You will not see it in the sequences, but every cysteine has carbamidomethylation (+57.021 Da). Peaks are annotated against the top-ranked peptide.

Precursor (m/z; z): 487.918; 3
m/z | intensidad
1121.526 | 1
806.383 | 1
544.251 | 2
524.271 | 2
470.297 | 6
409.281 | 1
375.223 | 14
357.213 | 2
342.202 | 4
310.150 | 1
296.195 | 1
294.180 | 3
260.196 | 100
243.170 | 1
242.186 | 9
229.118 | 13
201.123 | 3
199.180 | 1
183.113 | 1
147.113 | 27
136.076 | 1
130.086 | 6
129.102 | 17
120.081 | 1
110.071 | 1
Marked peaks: 110.071: H immonium, 120.081: F immonium, 129.102: y1-H2O, 130.086: y1-NH3, 147.113: y1, 199.180: a2, 294.180: y2, 524.271: y4, 1121.526: y9
Peptide: ILNHDMTLTEFK (confidence 90%)
Bonds covered: 4 of 11
Residues the ladder does not order: I1-N3, H4-L8, T9-E10

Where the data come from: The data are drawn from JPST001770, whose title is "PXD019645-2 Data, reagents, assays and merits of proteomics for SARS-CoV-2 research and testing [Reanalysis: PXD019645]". Enzymatic digestion was performed using trypsin. Instrument = Orbitrap Fusion Lumos.